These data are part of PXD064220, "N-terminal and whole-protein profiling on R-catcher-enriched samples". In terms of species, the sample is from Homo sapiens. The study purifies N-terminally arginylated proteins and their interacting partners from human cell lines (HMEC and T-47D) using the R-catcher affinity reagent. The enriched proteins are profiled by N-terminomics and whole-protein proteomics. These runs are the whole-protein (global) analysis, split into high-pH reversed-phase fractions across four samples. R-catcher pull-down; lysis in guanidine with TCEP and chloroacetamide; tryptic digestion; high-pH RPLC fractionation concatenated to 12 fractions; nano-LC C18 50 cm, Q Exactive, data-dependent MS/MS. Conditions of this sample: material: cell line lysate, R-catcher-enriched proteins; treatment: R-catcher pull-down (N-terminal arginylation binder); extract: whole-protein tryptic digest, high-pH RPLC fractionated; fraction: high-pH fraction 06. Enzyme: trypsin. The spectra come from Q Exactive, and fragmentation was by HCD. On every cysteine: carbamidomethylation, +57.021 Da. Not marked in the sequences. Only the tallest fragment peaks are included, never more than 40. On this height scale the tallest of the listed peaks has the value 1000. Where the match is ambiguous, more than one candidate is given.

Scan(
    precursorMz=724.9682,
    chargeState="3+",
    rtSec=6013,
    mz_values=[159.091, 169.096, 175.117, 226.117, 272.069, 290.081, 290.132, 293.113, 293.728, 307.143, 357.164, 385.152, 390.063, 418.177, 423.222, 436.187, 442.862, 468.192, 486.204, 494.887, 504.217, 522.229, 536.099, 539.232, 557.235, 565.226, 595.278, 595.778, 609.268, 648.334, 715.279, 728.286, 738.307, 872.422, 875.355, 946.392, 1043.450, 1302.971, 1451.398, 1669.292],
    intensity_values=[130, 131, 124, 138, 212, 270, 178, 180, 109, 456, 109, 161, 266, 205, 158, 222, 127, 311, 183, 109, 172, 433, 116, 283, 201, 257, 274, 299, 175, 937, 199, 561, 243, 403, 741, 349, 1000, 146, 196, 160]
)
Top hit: ECLTAYYNDPAFYEECK
Est. probability: 99%
Next best: none close
Elemental formula: C96H133N21O33S2
Protein: COX assembly mitochondrial protein homolog (CMC1, Q7Z7K0)
Residues: 62-78
Species: Homo sapiens
Order taken from the database: E1-C2, L3-T4, A5-Y6, Y7-D9, C16-K17
Peak labels: 169.10 PA internal | 272.07 b2-H2O | 290.08 b2 | 293.11 YE internal | 307.14 y2 | 385.15 b3-H2O | 418.18 y3-H2O | 436.19 y3 | 486.20 b4-H2O | 504.22 b4 | 522.23 y8(2+) | 557.24 b5-H2O | 565.23 y4 | 728.29 y5 | 738.31 b6 | 875.36 y6 | 946.39 y7 | 1043.45 y8